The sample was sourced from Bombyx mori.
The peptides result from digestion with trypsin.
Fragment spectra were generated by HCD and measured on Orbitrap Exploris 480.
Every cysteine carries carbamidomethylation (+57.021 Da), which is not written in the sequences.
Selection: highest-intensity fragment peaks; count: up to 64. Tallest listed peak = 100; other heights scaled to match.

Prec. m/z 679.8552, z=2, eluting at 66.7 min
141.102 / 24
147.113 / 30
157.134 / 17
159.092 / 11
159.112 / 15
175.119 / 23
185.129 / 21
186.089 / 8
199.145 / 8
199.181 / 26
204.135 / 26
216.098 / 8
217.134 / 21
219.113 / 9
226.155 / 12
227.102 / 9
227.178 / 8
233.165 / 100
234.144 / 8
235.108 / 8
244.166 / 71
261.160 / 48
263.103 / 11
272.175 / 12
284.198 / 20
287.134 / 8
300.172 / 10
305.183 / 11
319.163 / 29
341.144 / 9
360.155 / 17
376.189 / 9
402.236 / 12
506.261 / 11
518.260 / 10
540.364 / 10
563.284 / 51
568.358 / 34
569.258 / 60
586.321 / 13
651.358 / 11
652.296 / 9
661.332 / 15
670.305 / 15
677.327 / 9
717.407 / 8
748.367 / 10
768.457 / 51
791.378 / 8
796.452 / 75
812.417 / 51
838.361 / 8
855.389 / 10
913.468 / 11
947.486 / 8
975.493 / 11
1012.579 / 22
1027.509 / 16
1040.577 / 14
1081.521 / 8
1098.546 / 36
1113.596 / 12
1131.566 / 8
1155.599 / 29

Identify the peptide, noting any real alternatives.
FLANTPENLDPK
Est. probability: 99%
Could also be: nothing close

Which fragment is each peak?
147.113 -> y1; 226.155 -> y2-H2O; 233.165 -> a2; 244.166 -> y2; 261.160 -> b2; 287.134 -> internal-ANT; 341.144 -> internal-PEN; 569.258 -> internal-PENLD; 586.321 -> y5; 812.417 -> y7; 913.468 -> y8; 1027.509 -> y9; 1081.521 -> y10-NH3; 1098.546 -> y10

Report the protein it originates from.
Carboxylic ester hydrolase (A0A8R2DK92), residues 309 to 320.

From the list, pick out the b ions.
b2.

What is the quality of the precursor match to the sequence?
With a calculated m/z of 679.8512, the error comes to +5.9 ppm.

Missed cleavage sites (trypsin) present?
Missed cleavages: none.